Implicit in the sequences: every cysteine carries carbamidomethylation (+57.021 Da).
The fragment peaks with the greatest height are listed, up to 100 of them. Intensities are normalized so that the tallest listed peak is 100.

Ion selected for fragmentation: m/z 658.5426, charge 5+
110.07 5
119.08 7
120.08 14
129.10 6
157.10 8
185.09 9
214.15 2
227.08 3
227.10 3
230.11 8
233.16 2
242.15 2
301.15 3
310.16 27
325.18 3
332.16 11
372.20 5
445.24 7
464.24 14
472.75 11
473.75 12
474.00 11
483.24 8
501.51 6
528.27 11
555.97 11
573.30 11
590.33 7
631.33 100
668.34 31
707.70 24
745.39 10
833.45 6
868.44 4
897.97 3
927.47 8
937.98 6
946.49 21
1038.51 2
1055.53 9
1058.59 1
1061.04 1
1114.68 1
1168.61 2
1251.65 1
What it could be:
1. SPFLQK[Biotin]QLTQPETHFGREPAAAISRPR (confidence 40%)
2. another sequence or form (confidence 60%)
Peak identities: 833.45 is y15^2 | 555.97 is y15^3 | 897.97 is y16^2 | 946.49 is y17^2 | 631.33 is y17^3 | 1061.04 is y19^2 | 707.70 is y19^3 | 745.39 is y20^3 | 185.09 is b2 | 332.16 is b3 | 445.24 is b4 | 573.30 is b5 | 927.47 is b6 | 464.24 is b6^2 | 1055.53 is b7 | 528.27 is b7^2 | 1168.61 is b8 | 937.98 is y17-NH3^2 | 1038.51 is b7-NH3 | 1251.65 is b9-H2O | 157.10 is a2 | 214.15 is int. LQ-CO | 227.10 is int. PE | 230.11 is int. TQ | 242.15 is int. LQ | 483.24 is int. QK[Biotin] | 110.07 is imm(H) | 120.08 is imm(F)

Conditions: Species of origin: Homo sapiens. The protein sample was treated with trypsin for digestion. Fragmentation by HCD.